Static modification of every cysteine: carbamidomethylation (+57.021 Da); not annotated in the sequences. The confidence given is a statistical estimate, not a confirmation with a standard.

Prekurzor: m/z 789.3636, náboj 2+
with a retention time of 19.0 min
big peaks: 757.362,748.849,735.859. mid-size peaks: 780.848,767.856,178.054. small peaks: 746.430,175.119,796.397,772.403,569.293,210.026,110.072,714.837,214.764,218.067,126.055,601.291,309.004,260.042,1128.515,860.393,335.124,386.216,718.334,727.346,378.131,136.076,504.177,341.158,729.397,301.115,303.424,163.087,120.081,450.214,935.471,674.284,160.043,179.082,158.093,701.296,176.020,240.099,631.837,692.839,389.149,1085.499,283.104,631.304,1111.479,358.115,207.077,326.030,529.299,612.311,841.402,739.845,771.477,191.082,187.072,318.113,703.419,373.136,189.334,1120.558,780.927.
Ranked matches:
1. [+43.0058]-FGEGQRPSPEQM[+15.9949]R	0.40
Observed mass: 1576.713 Da
Explained peaks: [(120.081, "imm. F"), (158.093, "y1-NH3"), (163.087, "a1"), (175.119, "y1"), (191.082, "b1"), (386.216, "y3-CH4SO"), (450.214, "y3"), (569.293, "y10-CH4SO++"), (601.291, "y10++"), (612.311, "y5-CH4SO"), (701.296, "b6-NH3"), (718.334, "b6"), (757.362, "precursor-CH4SO++"), (780.848, "precursor-NH3++"), (796.397, "y7-CH4SO"), (860.393, "y7"), (1111.479, "b10-NH3"), (1128.515, "b10")]

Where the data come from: Sample organism: Candidatus Nitrospira inopinata. The digesting enzyme was trypsin. The mass spectrometer used was Q Exactive HF, with HCD as the fragmentation method.